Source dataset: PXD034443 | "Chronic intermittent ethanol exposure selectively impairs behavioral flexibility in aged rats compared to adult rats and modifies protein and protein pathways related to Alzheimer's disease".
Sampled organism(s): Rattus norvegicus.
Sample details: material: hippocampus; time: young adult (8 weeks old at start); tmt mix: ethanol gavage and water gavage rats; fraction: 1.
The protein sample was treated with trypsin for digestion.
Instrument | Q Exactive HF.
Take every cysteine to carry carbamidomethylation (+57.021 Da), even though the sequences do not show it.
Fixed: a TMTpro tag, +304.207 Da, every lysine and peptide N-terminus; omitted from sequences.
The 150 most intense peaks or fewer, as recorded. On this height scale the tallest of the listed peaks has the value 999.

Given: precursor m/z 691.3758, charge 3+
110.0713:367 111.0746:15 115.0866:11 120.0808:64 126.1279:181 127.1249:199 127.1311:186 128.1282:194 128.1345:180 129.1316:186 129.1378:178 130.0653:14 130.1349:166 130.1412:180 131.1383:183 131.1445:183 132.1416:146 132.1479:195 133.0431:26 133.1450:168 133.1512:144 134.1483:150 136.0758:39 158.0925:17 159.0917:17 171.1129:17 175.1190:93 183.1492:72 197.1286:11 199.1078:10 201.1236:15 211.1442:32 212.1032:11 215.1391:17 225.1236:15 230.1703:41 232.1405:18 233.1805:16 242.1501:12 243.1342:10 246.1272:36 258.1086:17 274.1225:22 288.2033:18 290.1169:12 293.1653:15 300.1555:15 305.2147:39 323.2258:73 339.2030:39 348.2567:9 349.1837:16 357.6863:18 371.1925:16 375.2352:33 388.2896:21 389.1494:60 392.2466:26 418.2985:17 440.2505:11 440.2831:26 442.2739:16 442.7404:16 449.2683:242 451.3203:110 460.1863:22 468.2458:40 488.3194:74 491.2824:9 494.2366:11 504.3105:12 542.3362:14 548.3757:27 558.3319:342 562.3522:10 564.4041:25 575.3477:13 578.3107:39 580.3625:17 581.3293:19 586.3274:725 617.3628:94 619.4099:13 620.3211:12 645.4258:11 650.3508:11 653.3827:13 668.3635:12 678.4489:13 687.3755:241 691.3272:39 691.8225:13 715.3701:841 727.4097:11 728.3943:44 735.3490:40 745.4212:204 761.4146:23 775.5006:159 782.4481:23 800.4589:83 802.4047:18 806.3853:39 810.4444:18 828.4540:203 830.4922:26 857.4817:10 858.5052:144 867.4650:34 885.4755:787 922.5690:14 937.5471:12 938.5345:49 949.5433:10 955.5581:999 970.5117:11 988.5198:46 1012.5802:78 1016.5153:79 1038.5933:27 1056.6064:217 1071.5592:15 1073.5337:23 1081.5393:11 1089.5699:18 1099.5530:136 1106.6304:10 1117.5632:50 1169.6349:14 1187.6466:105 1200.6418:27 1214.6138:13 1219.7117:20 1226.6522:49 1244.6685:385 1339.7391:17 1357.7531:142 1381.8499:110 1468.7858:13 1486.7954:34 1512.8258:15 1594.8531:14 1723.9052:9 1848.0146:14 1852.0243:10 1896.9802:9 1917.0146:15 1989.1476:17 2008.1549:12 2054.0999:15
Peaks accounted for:
- y1 +R, 175.12
- y2 +L, 288.20
- y3 +S, 375.24
- y4 +L, 488.32
- y5 +E, 617.36
- y6 +Q, 745.42
- y7 +L, 858.51
- y8 +P, 955.56
- y9 +T, 1056.61
- y10 +M, 1187.65
- y11 +G, 1244.67
- y12 +L, 1357.75
- y13 +E, 1486.80
- b1 +S, 392.25
- b2 +G, 449.27
- b3 +H, 586.33
- b4 +E, 715.37
- b5 +L, 828.45
- b6 +G, 885.48
- b7 +M, 1016.52
- b8 +T, 1117.56
- b9 +P, 1214.61
- y1-NH3, 158.09
- y6-H2O, 727.41
- y8-H2O, 937.55
- y8-NH3, 938.53
- y9-H2O, 1038.59
- y10-H2O, 1169.63
- y11-H2O, 1226.65
- y12-H2O, 1339.74
- y13-H2O, 1468.79
- b4-H2O 2+, 349.18
- b5-H2O, 810.44
- b6-H2O, 867.47
- b8-H2O, 1099.55
- a3, 558.33
- a4, 687.38
- a5, 800.46
- a6, 857.48
- a7, 988.52
- a8, 1089.57
- internal LG, 171.11
- internal PL-CO, 183.15
- internal TP, 199.11
- internal LS, 201.12
- internal PL, 211.14
- internal EL-CO, 215.14
- internal EL-H2O, 225.12
- internal LQ, 242.15
- internal EL, 243.13
- internal QE, 258.11
- internal GMT, 290.12
- internal ELG, 300.16
- internal PLQ, 339.20
- internal LQE, 371.19
- internal TPLQ, 440.25
- internal PLQE, 468.25
- internal PLQEL, 581.33
- internal PLQELS, 668.36
- Imm-H, 110.07
- intact tag, 305.21
- tag reporter, 126.13
- tag reporter, 127.12
- tag reporter, 127.13
- tag reporter, 128.13
- tag reporter, 128.13
- tag reporter, 129.13
- tag reporter, 129.14
- tag reporter, 130.13
- tag reporter, 130.14
- tag reporter, 131.14
- tag reporter, 131.14
- tag reporter, 132.14
- tag reporter, 132.15
- tag reporter, 133.15
- tag reporter, 133.15
- tag reporter, 134.15
- Imm-H M+1, 111.07
Possible peptides: {"SGHELGMTPLQELSLR": "99%"}
Mass error: -0.0 ppm
Intensity explained: 85%
Bonds covered: 15 of 15
Source protein: Brefeldin A-inhibited guanine nucleotide-exchange protein 2 (Arfgef2, Q7TSU1)
Organism: Rattus norvegicus
Order taken from the database: none